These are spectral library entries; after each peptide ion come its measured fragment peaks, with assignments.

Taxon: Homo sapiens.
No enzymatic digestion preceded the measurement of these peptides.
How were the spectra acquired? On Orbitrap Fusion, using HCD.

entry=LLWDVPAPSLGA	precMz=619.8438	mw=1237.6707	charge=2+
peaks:
[86.10,6982] "Imm-L/I"
[87.04,1040]
[90.05,808] "y1"
[102.05,855]
[110.07,1142]
[120.08,1371]
[129.10,5927]
[132.10,934]
[136.08,2519]
[147.08,2607] "y2"
[159.09,2103] "Imm-W"
[167.08,1000] "internal PS-H2O"
[169.10,1037] "internal PA"
[173.48,1918]
[185.09,903] "internal PS"
[197.13,1008] "internal VP"
[199.18,2420] "a2"
[201.12,787] "internal SL"
[227.18,1394] "b2"
[243.13,2328]
[260.16,792] "y3"
[280.17,1166]
[302.11,1062] "internal WD"
[401.18,999] "internal WDV"
[415.20,1041] "internal LWD"
[441.27,802]
[444.24,5336] "y5"
[514.27,950] "internal LWDV"
[515.28,898] "y6"
[528.28,1806] "b4"
[537.80,1528]
[554.29,2081]
[571.01,1283]
[575.32,1005]
[583.11,825]
[589.03,793]
[589.31,1128]
[590.39,1417]
[594.33,942]
[599.35,1639] "a5"
[600.28,781]
[603.36,875]
[609.12,1002]
[612.34,9999] "y7"
[612.64,820]
[614.77,1340]
[616.24,793]
[622.93,911]
[627.35,7582] "b5"
[633.66,1291]
[635.61,1054]
[650.45,834]
[717.38,882]
[717.64,821]
[752.37,853]
[795.44,2922] "b7"
[837.46,1163]
[865.46,3139]
[950.55,929]
[961.51,929] "b9-H2O"
[978.54,3261]
[979.53,2486] "b9"
[1092.61,1489] "b10"
[1107.58,1188] "y11-H2O"
Reliability: 0.99

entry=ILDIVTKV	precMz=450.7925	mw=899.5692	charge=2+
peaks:
[84.04,228]
[84.08,862] "Imm-K-NH3"
[86.10,9999] "Imm-L/I"
[118.09,467] "y1"
[129.10,3044]
[132.10,309]
[143.12,388]
[147.11,121]
[171.11,190]
[173.13,222] "internal VT-CO"
[173.48,171]
[185.16,102] "internal IV-CO"
[189.12,312]
[199.18,3383] "a2"
[201.12,1553] "internal VT"
[212.14,262] "internal TK-H2O"
[213.16,106] "internal IV"
[227.18,2158] "b2"
[229.12,1068] "internal LD"
[229.15,198] "y2-NH3"
[230.15,1512] "internal TK"
[246.18,978] "y2"
[311.21,113]
[314.21,104] "a3"
[328.19,339] "internal DIV"
[329.22,255] "y3-H2O"
[342.20,1206] "b3"
[347.23,1215] "y3"
[392.25,453] "b7++"
[411.22,101]
[427.29,245] "a4"
[429.24,397] "internal DIVT"
[441.27,168] "internal LDIV"
[441.79,138] "precursor-H2O++"
[442.28,229] "precursor-NH3++"
[446.30,954] "y4"
[455.29,267] "b4"
[554.36,173] "b5"
[559.38,677] "y5"
[598.38,234]
[655.40,171] "b6"
[656.40,220] "y6-H2O"
[674.41,5024] "y6"
[711.46,285]
[768.48,163]
[769.48,176] "y7-H2O"
[783.50,337] "b7"
[787.49,1388] "y7"
Reliability: 0.99

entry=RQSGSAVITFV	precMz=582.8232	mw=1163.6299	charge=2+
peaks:
[84.04,630] "Imm-Q-NH3"
[84.08,500]
[86.10,4126] "Imm-L/I"
[101.07,478] "Imm-Q"
[110.07,459]
[118.09,427] "y1"
[120.08,9325] "Imm-F"
[129.10,548]
[132.10,729]
[136.08,1088]
[143.12,461]
[173.13,378]
[173.48,406]
[173.49,615]
[196.14,630]
[197.13,1896] "internal IT-H2O"
[214.16,485]
[215.14,448] "internal IT"
[219.13,1044]
[221.13,2978] "internal TF-CO"
[233.15,735]
[249.12,2164] "internal TF"
[265.15,4943] "y2"
[296.20,457]
[343.68,526] "b7++"
[366.20,2330] "y3"
[400.23,771] "b8++"
[427.75,414]
[441.74,3571] "b9-H2O++"
[450.75,2575] "b9++"
[479.29,908] "y4"
[498.24,421] "b5-H2O"
[515.28,9999] "b10-H2O++"
[516.25,572] "b5"
[524.28,1636] "b10++"
[536.32,511]
[542.27,637]
[559.29,1571] "a6"
[570.26,495] "b6-NH3"
[573.30,2218]
[573.81,2817] "precursor-H2O++"
[579.23,368]
[587.29,4604] "b6"
[641.34,710]
[656.36,439]
[658.36,4392] "a7"
[665.36,655]
[686.36,7836] "b7"
[741.44,576]
[768.44,1361]
[771.45,3296] "a8"
[794.40,829]
[799.44,7621] "b8"
[856.47,973]
[872.49,1827] "a9"
[882.48,5161] "b9-H2O"
[900.49,7763] "b9"
[916.46,447]
[922.46,862]
[931.50,1075]
[945.47,763]
[946.47,807]
[1019.56,360] "a10"
[1047.56,779] "b10"
Reliability: 0.99

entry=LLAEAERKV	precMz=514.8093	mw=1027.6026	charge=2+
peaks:
[84.04,272] "Imm-E-H2O"
[84.08,1780] "Imm-K-NH3"
[86.10,7910] "Imm-L/I"
[89.16,233]
[102.05,736] "Imm-E"
[110.07,2648]
[112.09,316] "Imm-R-NH3"
[129.10,2127]
[155.08,229]
[157.13,516] "internal LA-CO"
[173.09,582] "internal AE-CO"
[173.49,745]
[185.13,619] "internal LA"
[189.12,272]
[199.18,4878] "a2"
[201.09,1136] "internal AE"
[223.16,393]
[226.12,332]
[227.18,2289] "b2"
[246.18,373] "y2"
[251.15,427]
[268.18,376]
[272.12,321] "internal AEA"
[298.21,474] "b3"
[307.18,348]
[340.16,252]
[348.17,321]
[357.70,310]
[366.18,472]
[371.70,512]
[392.21,220]
[401.72,1563] "y7++"
[402.28,859] "y3"
[407.23,333]
[418.24,552]
[421.23,592]
[458.27,664] "y8++"
[465.28,295]
[465.73,272]
[465.77,269]
[470.77,1024]
[486.27,285]
[531.33,643] "y4"
[557.27,342]
[563.24,215]
[565.30,976]
[576.28,406]
[602.36,2602] "y5"
[613.35,370]
[614.33,353]
[646.35,219]
[664.36,2153]
[685.36,715]
[703.37,660]
[724.49,228]
[731.40,2522] "y6"
[742.39,219]
[779.39,541]
[784.43,213] "y7-H2O"
[785.42,475] "y7-NH3"
[802.44,9999] "y7"
[841.46,525]
[892.48,611]
[915.53,1193] "y8"
Reliability: 0.99